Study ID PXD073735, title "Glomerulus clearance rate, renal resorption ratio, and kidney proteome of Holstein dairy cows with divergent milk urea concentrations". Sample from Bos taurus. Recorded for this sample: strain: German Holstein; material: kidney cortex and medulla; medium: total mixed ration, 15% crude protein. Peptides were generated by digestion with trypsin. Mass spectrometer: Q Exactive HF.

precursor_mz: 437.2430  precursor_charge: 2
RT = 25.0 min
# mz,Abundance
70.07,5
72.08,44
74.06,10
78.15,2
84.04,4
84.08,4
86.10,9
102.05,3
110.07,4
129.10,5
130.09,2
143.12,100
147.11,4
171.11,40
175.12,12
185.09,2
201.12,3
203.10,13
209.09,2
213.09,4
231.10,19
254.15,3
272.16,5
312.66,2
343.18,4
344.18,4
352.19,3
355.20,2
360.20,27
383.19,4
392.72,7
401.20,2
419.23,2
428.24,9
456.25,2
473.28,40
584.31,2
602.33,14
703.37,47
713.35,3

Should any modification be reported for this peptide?
The answer is no.

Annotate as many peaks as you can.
{"175.12": "y1 +R", "360.20": "y3 +GQ", "473.28": "y4 +L", "602.33": "y5 +E", "703.37": "y6 +T", "352.19": "y6^2", "171.11": "b2 +AV", "272.16": "b3 +T", "401.20": "b4 +E", "456.25": "y4-NH3", "584.31": "y5-H2O", "392.72": "y7-H2O^2", "254.15": "b3-H2O", "383.19": "b4-H2O", "143.12": "a2", "428.24": "prec-H2O^2", "201.12": "internal VT", "203.10": "internal TE-CO", "213.09": "internal TE-H2O", "231.10": "internal TE", "344.18": "internal TEL", "72.08": "imm. V", "74.06": "imm. T", "84.04": "imm. E-H2O", "86.10": "imm. L/I", "102.05": "imm. E"}

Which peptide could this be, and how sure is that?
AVTELGQR
Chance of being right: 0.99

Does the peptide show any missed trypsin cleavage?
No site was missed.

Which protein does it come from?
Ig-like domain-containing protein (BOLA-DRB3, F1MJU5), residues 130 to 137; it is shared, with other genes numbering 4.

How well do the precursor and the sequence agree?
Computed m/z 437.2431, giving -0.2 ppm error.

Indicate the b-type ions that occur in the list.
b2, b3 and b4.